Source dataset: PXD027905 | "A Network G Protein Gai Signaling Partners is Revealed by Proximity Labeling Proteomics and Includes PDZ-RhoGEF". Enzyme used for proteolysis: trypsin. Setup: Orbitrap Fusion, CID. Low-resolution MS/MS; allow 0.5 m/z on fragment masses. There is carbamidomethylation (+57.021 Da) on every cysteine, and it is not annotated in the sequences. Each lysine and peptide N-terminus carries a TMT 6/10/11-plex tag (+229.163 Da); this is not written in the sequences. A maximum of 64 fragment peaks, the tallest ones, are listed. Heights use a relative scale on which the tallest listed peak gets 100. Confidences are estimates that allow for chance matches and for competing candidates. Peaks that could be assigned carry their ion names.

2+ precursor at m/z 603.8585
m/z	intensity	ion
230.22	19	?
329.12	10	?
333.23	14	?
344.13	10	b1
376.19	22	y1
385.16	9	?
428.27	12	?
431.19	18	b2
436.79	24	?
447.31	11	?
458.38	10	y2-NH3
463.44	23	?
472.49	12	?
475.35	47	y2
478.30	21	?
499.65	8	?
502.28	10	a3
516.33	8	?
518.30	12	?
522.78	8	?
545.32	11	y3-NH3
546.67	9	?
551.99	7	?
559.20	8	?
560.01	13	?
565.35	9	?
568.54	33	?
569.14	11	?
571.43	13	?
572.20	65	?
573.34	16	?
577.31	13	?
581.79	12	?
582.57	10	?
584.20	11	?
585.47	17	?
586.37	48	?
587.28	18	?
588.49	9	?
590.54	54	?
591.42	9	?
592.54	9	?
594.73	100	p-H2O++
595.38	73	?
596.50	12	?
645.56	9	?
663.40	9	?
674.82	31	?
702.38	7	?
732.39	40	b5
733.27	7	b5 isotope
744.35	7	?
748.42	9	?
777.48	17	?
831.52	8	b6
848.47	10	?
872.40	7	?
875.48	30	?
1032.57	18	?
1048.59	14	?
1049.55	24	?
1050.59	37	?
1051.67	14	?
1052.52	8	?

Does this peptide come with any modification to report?
Negative.

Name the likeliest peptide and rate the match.
NSVDSVK
P(correct): 90%
Not ruled out: n/a